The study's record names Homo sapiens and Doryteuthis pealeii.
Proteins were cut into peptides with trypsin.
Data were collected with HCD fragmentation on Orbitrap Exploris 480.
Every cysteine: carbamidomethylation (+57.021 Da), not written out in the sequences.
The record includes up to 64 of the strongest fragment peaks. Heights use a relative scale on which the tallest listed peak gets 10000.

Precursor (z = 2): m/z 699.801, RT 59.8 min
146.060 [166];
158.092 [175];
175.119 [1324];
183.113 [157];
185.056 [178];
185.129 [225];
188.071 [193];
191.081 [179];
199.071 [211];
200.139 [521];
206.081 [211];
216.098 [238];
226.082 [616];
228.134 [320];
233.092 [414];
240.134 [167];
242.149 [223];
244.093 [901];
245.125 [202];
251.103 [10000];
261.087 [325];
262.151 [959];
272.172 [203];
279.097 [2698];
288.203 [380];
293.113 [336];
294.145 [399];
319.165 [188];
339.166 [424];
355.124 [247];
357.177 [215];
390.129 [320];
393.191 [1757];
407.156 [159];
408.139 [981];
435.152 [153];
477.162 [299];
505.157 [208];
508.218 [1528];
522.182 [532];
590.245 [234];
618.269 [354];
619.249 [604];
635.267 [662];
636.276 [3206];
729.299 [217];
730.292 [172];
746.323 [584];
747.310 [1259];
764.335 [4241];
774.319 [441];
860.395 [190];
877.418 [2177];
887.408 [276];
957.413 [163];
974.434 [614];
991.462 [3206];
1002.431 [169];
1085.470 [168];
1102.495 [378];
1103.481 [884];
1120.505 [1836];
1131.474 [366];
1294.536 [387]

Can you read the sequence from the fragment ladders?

Charge 2+ and m/z 699.801 put the neutral mass of the precursor at 1397.587 Da.

y series, C-terminal end first, starting from the mass of water plus a proton (19.018):
y1 175.119: +156.101 = R
y2 262.151: +87.032 = S
y3 393.191: +131.040 = M
y4 508.218: +115.027 = D
y5 636.276: +128.058 = Q
y6 764.335: +128.059 = Q
y7 877.418: +113.083 = L/I
y8 991.462: +114.044 = N
y9 1120.505: +129.043 = E
Taking the last y ion from MH+ leaves 278.09 = a gap (could be D + Y, or F + M, or M + M(+15.99), in either order)

b ladder, starting at 1.007 for a proton, read from the N-terminus:
b2 279.097: +278.090 = a gap (could be D + Y, or F + M, or M + M(+15.99), in either order)
b3 408.139: +129.042 = E
b4 522.182: +114.043 = N
b5 635.267: +113.085 = L/I

Combined: <278.090>ENLQQDMSR. These steps give only the mass of each gap. L stands for leucine or isoleucine, which have the same mass.

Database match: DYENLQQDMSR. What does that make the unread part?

The gap of 278.090 is DY, calculated 278.090.
The peptide's calculated mass is 1397.588 Da.

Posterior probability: 0.99
Ions assigned: 175.119: y1; 262.151: y2; 393.191: y3; 508.218: y4; 636.276: y5; 764.335: y6; 877.418: y7; 991.462: y8; 1120.505: y9; 279.097: b2; 408.139: b3; 522.182: b4; 635.267: b5; 158.092: y1-NH3; 245.125: y2-NH3; 618.269: y5-H2O; 619.249: y5-NH3; 746.323: y6-H2O; 747.310: y6-NH3; 860.395: y7-NH3; 974.434: y8-NH3; 1102.495: y9-H2O; 1103.481: y9-NH3; 261.087: b2-H2O; 390.129: b3-H2O; 505.157: b4-NH3; 251.103: a2; 200.139: NL-CO internal; 216.098: EN-CO internal; 226.082: EN-H2O internal; 228.134: NL internal; 242.149: LQ internal; 244.093: EN internal; 293.113: YE internal; 339.166: ENL-H2O internal; 357.177: ENL internal; 407.156: YEN internal